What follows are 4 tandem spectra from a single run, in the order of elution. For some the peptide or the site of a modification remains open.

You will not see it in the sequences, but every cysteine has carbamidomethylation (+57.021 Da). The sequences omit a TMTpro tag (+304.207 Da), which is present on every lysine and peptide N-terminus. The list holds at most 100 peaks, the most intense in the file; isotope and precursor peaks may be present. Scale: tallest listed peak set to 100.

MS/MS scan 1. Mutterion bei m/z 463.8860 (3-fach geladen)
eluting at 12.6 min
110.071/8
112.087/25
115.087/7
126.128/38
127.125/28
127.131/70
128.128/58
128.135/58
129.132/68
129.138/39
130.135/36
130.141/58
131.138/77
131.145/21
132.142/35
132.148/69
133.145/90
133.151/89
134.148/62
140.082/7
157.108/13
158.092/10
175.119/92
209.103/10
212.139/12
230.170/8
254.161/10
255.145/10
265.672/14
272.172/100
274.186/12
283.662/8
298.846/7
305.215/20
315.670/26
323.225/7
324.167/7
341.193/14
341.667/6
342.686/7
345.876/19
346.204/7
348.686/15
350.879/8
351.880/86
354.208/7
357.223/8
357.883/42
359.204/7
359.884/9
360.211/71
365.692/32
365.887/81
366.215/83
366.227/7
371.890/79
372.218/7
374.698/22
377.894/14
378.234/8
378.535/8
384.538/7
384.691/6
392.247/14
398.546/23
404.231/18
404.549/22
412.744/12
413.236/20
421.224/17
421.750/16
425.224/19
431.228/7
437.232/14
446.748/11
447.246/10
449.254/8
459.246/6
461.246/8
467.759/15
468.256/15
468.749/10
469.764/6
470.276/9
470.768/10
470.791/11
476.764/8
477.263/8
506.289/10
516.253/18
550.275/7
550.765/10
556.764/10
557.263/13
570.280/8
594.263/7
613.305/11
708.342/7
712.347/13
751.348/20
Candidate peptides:
  SNSS[Phospho]PSRDR (about even, 45%)
  SNS[Phospho]SPSRDR (about even, 45%)
Protein's organism: Homo sapiens
Fragment matches, assuming the first: immonium R-17 = 112.087; tag reporter = 126.128; tag reporter = 127.125; tag reporter = 127.131; tag reporter = 128.128; tag reporter = 128.135; tag reporter = 129.132; tag reporter = 129.138; tag reporter = 130.135; tag reporter = 130.141; tag reporter = 131.138; tag reporter = 131.145; tag reporter = 132.142; tag reporter = 132.148; tag reporter = 133.145; tag reporter = 133.151; tag reporter = 134.148; y1-18 = 157.108; y1-17 = 158.092; y1 = 175.119; tag ion = 305.215; y5^2 = 315.670; b1 = 392.247; prec-98^3 = 431.228; b2 = 506.289; y4-17 = 516.253; y5-17 = 613.305

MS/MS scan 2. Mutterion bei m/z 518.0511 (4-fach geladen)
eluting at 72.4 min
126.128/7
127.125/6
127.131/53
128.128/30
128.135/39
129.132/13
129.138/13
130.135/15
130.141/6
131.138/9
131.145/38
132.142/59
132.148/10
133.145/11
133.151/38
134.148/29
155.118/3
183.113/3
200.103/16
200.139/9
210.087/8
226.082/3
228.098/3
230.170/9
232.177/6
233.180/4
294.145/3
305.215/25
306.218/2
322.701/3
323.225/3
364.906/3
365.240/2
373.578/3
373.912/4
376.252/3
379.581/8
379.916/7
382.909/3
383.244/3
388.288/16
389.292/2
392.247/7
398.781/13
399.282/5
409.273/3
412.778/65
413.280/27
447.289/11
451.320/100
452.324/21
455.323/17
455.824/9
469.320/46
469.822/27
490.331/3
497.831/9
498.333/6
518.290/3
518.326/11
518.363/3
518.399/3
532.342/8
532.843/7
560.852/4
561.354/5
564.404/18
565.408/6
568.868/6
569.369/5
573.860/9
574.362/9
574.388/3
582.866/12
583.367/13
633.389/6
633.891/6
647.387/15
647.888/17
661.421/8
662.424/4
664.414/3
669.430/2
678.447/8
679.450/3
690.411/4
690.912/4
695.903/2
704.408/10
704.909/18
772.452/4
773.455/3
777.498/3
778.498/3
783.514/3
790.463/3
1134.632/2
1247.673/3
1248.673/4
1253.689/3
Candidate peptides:
  SKIGS[Phospho]TENLK (highly likely, 95%)
Precursor error: +0.1 ppm
Cleavages seen: 7 of 9
Protein's organism: Homo sapiens
Stretches of unproven order: S5-E7
Fragment matches: tag reporter = 126.128; tag reporter = 127.125; tag reporter = 127.131; tag reporter = 128.128; tag reporter = 128.135; tag reporter = 129.132; tag reporter = 129.138; tag reporter = 130.135; tag reporter = 130.141; tag reporter = 131.138; tag reporter = 131.145; tag reporter = 132.142; tag reporter = 132.148; tag reporter = 133.145; tag reporter = 133.151; tag reporter = 134.148; tag ion = 305.215; tag ion 13C = 306.218; b1 = 392.247; b2^2 = 412.778; b2^2 13C = 413.280; y1 = 451.320; y1 13C = 452.324; b3^2 = 469.320; b3^2 13C = 469.822; b4^2 = 497.831; b4^2 13C = 498.333; b5-98^2 = 532.342; b5-98^2 13C = 532.843; y2 = 564.404; y2 13C = 565.408; b6-98^2 = 582.866; b6-98^2 13C = 583.367; b7-98^2 = 647.387; b7-98^2 13C = 647.888; y3-17 = 661.421; y3-17 13C = 662.424; y3 = 678.447; y3 13C = 679.450; b8-98^2 = 704.408; y4-17 = 790.463

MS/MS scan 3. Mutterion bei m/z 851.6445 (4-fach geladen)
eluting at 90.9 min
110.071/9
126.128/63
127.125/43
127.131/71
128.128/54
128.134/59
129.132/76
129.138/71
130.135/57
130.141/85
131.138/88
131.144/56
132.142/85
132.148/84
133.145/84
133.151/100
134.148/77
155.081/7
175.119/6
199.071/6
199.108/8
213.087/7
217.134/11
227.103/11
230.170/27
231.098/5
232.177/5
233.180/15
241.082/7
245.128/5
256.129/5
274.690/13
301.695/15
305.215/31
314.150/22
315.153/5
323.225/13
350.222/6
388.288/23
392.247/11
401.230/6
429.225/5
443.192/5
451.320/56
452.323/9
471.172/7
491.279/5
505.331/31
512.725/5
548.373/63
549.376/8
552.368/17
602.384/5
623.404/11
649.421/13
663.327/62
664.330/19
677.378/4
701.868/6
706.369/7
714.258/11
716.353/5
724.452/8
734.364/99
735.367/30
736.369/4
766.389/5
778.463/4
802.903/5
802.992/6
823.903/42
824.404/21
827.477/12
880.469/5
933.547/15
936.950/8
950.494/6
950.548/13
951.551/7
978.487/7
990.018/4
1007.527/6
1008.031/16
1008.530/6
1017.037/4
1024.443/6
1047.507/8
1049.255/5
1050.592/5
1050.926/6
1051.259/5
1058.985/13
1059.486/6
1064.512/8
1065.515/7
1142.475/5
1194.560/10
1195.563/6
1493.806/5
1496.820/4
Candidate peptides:
  GEGDAPFSEPGTTSTQRPS[Phospho]S[Phospho]PETATK (less likely, 15%)
  GEGDAPFSEPGTTS[Phospho]TQRPSS[Phospho]PETATK (less likely, 15%)
  GEGDAPFSEPGTT[Phospho]STQRPSS[Phospho]PETATK (less likely, 10%)
  GEGDAPFSEPGT[Phospho]TSTQRPSS[Phospho]PETATK (less likely, 10%)
Fragment matches, assuming the first: tag reporter = 126.128; tag reporter = 127.125; tag reporter = 127.131; tag reporter = 128.128; tag reporter = 128.134; tag reporter = 129.132; tag reporter = 129.138; tag reporter = 130.135; tag reporter = 130.141; tag reporter = 131.138; tag reporter = 131.144; tag reporter = 132.142; tag reporter = 132.148; tag reporter = 133.145; tag reporter = 133.151; tag reporter = 134.148; int. PGT = 256.129; tag ion = 305.215; y1 = 451.320; y1 13C = 452.323; b2 = 491.279; y2 = 552.368; y3 = 623.404; b4 = 663.327; b4 13C = 664.330; a5 = 706.369; b5-18 = 716.353; y4 = 724.452; b5 = 734.364; b5 13C = 735.367; b5 13C2 = 736.369; a7 = 950.494; y6 = 950.548; y6 13C = 951.551; b7 = 978.487; b8-18 = 1047.507; b9 = 1194.560; b9 13C = 1195.563

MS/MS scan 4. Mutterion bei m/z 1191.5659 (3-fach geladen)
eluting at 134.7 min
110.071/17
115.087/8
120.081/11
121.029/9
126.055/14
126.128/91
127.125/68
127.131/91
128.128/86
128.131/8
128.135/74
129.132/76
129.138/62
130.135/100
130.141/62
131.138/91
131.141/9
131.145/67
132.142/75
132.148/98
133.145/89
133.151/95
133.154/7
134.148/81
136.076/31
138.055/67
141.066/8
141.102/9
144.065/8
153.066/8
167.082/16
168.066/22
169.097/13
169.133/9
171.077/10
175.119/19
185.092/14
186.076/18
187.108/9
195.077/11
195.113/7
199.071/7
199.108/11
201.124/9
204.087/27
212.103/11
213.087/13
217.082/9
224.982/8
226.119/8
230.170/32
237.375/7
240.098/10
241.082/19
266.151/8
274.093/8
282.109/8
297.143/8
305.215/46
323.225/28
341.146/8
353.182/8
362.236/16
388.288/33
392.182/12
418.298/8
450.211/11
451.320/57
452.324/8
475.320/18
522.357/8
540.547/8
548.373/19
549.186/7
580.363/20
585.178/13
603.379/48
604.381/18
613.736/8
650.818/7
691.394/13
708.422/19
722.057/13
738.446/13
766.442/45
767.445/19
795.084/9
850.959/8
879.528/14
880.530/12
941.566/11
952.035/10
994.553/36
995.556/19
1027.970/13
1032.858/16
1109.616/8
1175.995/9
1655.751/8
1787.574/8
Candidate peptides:
  GIQYIDLS[Phospho]SDSEDVVSPNCSNTVQEK (less likely, 30%)
  GIQYIDLSSDSEDVVS[Phospho]PNCSNTVQEK (less likely, 30%)
  GIQYIDLSS[Phospho]DSEDVVSPNCSNTVQEK (less likely, 15%)
  GIQYIDLSSDS[Phospho]EDVVSPNCSNTVQEK (less likely, 10%)
Protein's organism: Homo sapiens
Fragment matches, assuming the first: tag reporter = 126.128; tag reporter = 127.125; tag reporter = 127.131; tag reporter = 128.128; tag reporter = 128.131; tag reporter = 128.135; tag reporter = 129.132; tag reporter = 129.138; tag reporter = 130.135; tag reporter = 130.141; tag reporter = 131.138; tag reporter = 131.141; tag reporter = 131.145; tag reporter = 132.142; tag reporter = 132.148; tag reporter = 133.145; tag reporter = 133.151; tag reporter = 133.154; tag reporter = 134.148; immonium Y = 136.076; tag ion = 305.215; b1 = 362.236; int. YID = 392.182; y1 = 451.320; y1 13C = 452.324; b2 = 475.320; y2 = 580.363; b3 = 603.379; b3 13C = 604.381; y3-17 = 691.394; y3 = 708.422; a4 = 738.446; b4 = 766.442; b4 13C = 767.445; b5 = 879.528; b5 13C = 880.530; b6 = 994.553; b6 13C = 995.556; y7 = 1109.616

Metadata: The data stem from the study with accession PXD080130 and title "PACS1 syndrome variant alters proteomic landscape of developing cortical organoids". Derived from Homo sapiens. Conditions of this sample: material: cortical organoids. Cleaved with trypsin. Mass spectrometer: Orbitrap Fusion Lumos. Fragmentation method: HCD.